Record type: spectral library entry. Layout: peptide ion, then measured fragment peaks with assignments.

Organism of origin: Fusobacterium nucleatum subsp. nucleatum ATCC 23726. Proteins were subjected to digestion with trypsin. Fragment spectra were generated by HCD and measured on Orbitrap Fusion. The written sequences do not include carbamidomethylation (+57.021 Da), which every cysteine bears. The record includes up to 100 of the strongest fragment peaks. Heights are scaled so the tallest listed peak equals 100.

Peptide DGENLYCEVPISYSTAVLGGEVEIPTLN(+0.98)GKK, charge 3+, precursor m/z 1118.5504
173.0553 : 8.0 b(2)
173.4497 : 39.9
175.1197 : 8.8
183.1490 : 6.0
197.1280 : 7.5
200.1397 : 6.9
211.1439 : 6.3
213.0855 : 5.4
215.1393 : 15.0
216.0980 : 8.8
228.1355 : 6.7 internal LGG
243.1335 : 14.7
244.0927 : 8.1 internal GGE
280.1648 : 7.5 internal PIS-H2O
284.0900 : 6.2 b(3)-H2O
290.0822 : 9.0
298.1756 : 7.8 internal PIS
302.0990 : 13.7 b(3)
310.2117 : 5.7 internal VPI
324.1040 : 6.8
332.2293 : 18.7 y(3)
370.1594 : 6.4
389.1498 : 12.9 internal CEV
398.1325 : 6.1 b(4)-H2O
399.1132 : 7.0 b(4)-NH3
414.2121 : 5.4
416.1460 : 21.7 b(4)
421.2443 : 8.7
427.2181 : 9.2 internal PTLN(+0.98)
439.2578 : 6.7 internal EVPI
443.2279 : 7.5
447.2578 : 37.2 y(4)
453.1452 : 14.8 internal YCE
457.2537 : 6.1
472.2017 : 5.0
473.2233 : 5.8
484.2053 : 14.3
484.3280 : 20.9
492.2129 : 5.6
501.2329 : 8.7 a(5)
511.2116 : 8.5 b(5)-H2O
512.2048 : 17.5 b(5)-NH3
529.2278 : 29.0 b(5)
530.2376 : 12.0
534.1983 : 5.4
548.2681 : 5.2 internal PISYS
551.2748 : 4.9
552.2241 : 5.7
560.3303 : 9.0 y(5)
568.2969 : 6.1
585.2881 : 8.1
586.3040 : 6.2
597.4102 : 28.4
598.4249 : 5.8
612.3291 : 12.7
613.3043 : 9.7
631.3113 : 7.2
647.2694 : 9.7
675.2743 : 10.8 b(6)-NH3
684.3379 : 8.0
692.3001 : 11.9 b(6)
702.3394 : 10.6
712.4340 : 11.4
720.3646 : 8.9
740.4286 : 16.7 y(7)-H2O
758.4409 : 100.0 y(7)
784.5071 : 5.2
819.4268 : 11.0
820.3996 : 6.1
871.5195 : 16.0 y(8)
932.4969 : 6.8
981.5354 : 91.4
1000.5565 : 10.5 y(9)
1001.5739 : 6.4
1035.0063 : 7.3
1062.4353 : 5.3 b(9)-H2O
1063.4392 : 7.5
1067.0017 : 4.9
1080.4230 : 12.0 b(9)
1099.6364 : 8.8 y(10)
1100.6127 : 5.3
1128.6066 : 10.9 y(22)-H2O++
1137.6089 : 11.4 y(22)++
1138.1243 : 9.8
1175.5719 : 6.2
1185.6254 : 38.3
1285.6968 : 11.4 y(12)
1324.7273 : 5.2 y(13)-H2O
1342.7225 : 44.3 y(13)
1348.6932 : 26.2
1421.7626 : 6.4
1455.7959 : 25.9 y(14)
1477.7297 : 6.0
1554.8795 : 10.9 y(15)
1578.7651 : 7.0
1723.9189 : 20.6
1724.9630 : 14.1
1725.8629 : 5.5
1726.9226 : 5.1
1935.0072 : 6.5
Estimated confidence: 0.98

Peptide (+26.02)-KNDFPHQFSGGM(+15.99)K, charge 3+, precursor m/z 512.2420
129.1021 : 100.0 y(1)-H2O
130.0861 : 34.1 y(1)-NH3
136.0755 : 56.4
147.1127 : 44.1 y(1)
155.1180 : 28.8 b(1)
159.0766 : 22.3
171.1490 : 8.5
173.4382 : 33.6
187.0715 : 31.4
202.0840 : 8.2 internal SGG
207.1225 : 11.4
216.0965 : 7.2
230.1517 : 8.8 y(2)-CH4SO
231.1104 : 7.8
235.1169 : 17.2
248.1593 : 8.6
252.1355 : 7.7 b(2)-NH3
265.1198 : 41.7
269.1641 : 8.7 b(2)
274.1420 : 10.5
286.1382 : 12.3
287.1713 : 8.9 y(3)-CH4SO
293.1142 : 34.8
310.1790 : 8.1
344.1933 : 13.9 y(4)-CH4SO
360.6782 : 24.2
363.1837 : 10.2
367.1631 : 24.2 b(3)-NH3
369.1925 : 20.2
369.6889 : 9.9
374.6756 : 21.4 b(6)-NH3++
383.1894 : 45.3 b(6)++
391.7070 : 10.4
392.2023 : 11.0
408.1937 : 12.3 y(4)
411.2267 : 13.3
413.2081 : 9.5
421.7539 : 11.5
422.2170 : 11.4
424.7098 : 10.5
431.2275 : 38.7 y(5)-CH4SO
432.2187 : 10.7
438.7056 : 45.8 b(7)-NH3++
447.2212 : 26.8 b(7)++
447.7155 : 11.4
454.2161 : 8.6 y(8)++
470.7343 : 9.1
477.2154 : 7.7 y(5)-H2O
479.2347 : 8.0
479.5612 : 18.5
482.2495 : 7.3
485.2351 : 31.4
485.5699 : 42.2
490.2802 : 13.1
490.9100 : 21.9 precursor-CH4SO+++
495.2317 : 23.4 y(5)
496.2249 : 8.9
503.2602 : 16.2 a(4)
504.2773 : 8.0
506.5637 : 10.9 precursor-NH3+++
506.9096 : 10.2
507.2369 : 13.8
514.2324 : 80.0 b(4)-NH3
531.2576 : 30.1 b(4)
535.2676 : 9.6
540.2771 : 7.4
576.2584 : 10.9 y(10)++
578.2972 : 55.9 y(6)-CH4SO
584.2692 : 10.2 b(10)-NH3++
604.2602 : 8.1
611.2830 : 15.7 b(5)-NH3
612.7789 : 20.8 b(11)-NH3++
618.3864 : 21.2
621.2828 : 14.3 b(11)++
628.3140 : 19.1 b(5)
629.3054 : 12.9
634.3312 : 7.6
641.3180 : 48.5
642.2924 : 27.3 y(6)
650.3884 : 17.9
654.3030 : 7.4 internal PHQFSG
663.3216 : 11.6
688.3425 : 12.5
689.3329 : 33.6
705.3854 : 9.6
706.3578 : 30.7 y(7)-CH4SO
720.3497 : 13.3
731.4690 : 43.7
737.3680 : 8.9
740.3862 : 61.3
748.3467 : 15.0 b(6)-NH3
749.4447 : 21.3
753.3306 : 12.8 y(7)-NH3
754.3561 : 7.5
765.3660 : 18.3 b(6)
766.3556 : 9.4
770.3494 : 14.6 y(7)
839.4513 : 24.0
843.4326 : 13.3
860.5029 : 16.4
Estimated confidence: 0.90

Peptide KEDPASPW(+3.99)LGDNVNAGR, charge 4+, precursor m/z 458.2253
147.1118 : 3.2
158.0919 : 14.4 y(1)-NH3
163.0867 : 4.2
169.0962 : 4.8 internal PA
171.1131 : 3.7 internal LG
173.0566 : 2.7 internal GD
173.4587 : 4.5
174.0545 : 10.6
175.1183 : 17.1 y(1)
183.1121 : 3.6
186.0876 : 3.8 internal NA
186.1234 : 2.6
192.0864 : 5.1
201.1232 : 5.0
215.1136 : 7.8 y(2)-NH3
230.0757 : 2.7 internal DN
232.1402 : 16.2 y(2)
240.1352 : 4.6 b(2)-H2O
241.1324 : 7.2
256.1297 : 8.2 internal PAS
257.6583 : 3.7
258.1468 : 4.5 b(2)
269.1289 : 5.2
284.1245 : 6.7 internal DPA
286.1461 : 8.1 y(3)-NH3
287.0979 : 3.2 internal GDN
288.1342 : 24.0 internal PW(+3.99)
289.1411 : 4.3
296.1328 : 3.1
301.1521 : 3.0
303.1776 : 35.4 y(3)
313.1584 : 2.5
327.1659 : 4.3
339.1905 : 2.7
345.1747 : 3.2 a(3)
355.1630 : 9.8 b(3)-H2O
356.1501 : 5.0 b(3)-NH3
362.6838 : 2.4
369.2085 : 3.2
370.2062 : 2.5
371.1608 : 4.5
373.1724 : 27.5 b(3)
375.1689 : 3.7
382.1830 : 3.4
383.1717 : 7.3
386.2207 : 6.7
397.2036 : 4.1
398.6761 : 2.5
400.1946 : 33.7 y(4)-NH3
413.1758 : 2.8
414.2352 : 5.5
417.2217 : 100.0 y(4)
427.1973 : 5.3
428.1892 : 15.7
436.2175 : 2.6
439.7046 : 3.6
441.2029 : 2.6
442.1927 : 5.3
444.2072 : 3.2
452.2121 : 3.0 b(4)-H2O
454.2229 : 2.8
460.2074 : 4.4
470.2228 : 14.5 b(4)
472.2110 : 3.8
488.3111 : 3.1
497.2739 : 2.8
499.2542 : 2.5 y(5)-NH3
513.2545 : 3.5
514.3074 : 19.2
516.2859 : 5.1 y(5)
523.2523 : 3.5 b(5)-H2O
526.2692 : 3.8
527.2723 : 4.5
541.2595 : 21.8 b(5)
555.2430 : 3.8
573.2628 : 6.0 internal PW(+3.99)LGD
592.2723 : 2.6 b(11)-NH3++
593.2678 : 2.5
596.2757 : 3.1
600.2985 : 2.5 a(6)
610.2835 : 13.4 b(6)-H2O
613.2939 : 4.1 y(6)-NH3
628.2943 : 29.1 b(6)
630.3216 : 6.7 y(6)
660.3185 : 2.8
670.2808 : 4.6
677.3683 : 2.7
687.3123 : 6.6 internal PW(+3.99)LGDN
725.3521 : 2.7 b(7)
742.3699 : 12.8
745.3561 : 2.9 y(7)
768.3297 : 3.1
785.3525 : 5.4 y(8)-NH3
802.3781 : 9.0 y(8)
897.4075 : 2.5 b(8)-H2O
898.4294 : 3.4 y(9)-NH3
915.4322 : 12.2 b(8)
917.4191 : 2.8
1028.5001 : 2.6 b(9)
1200.5483 : 2.9 b(11)
Estimated confidence: 0.90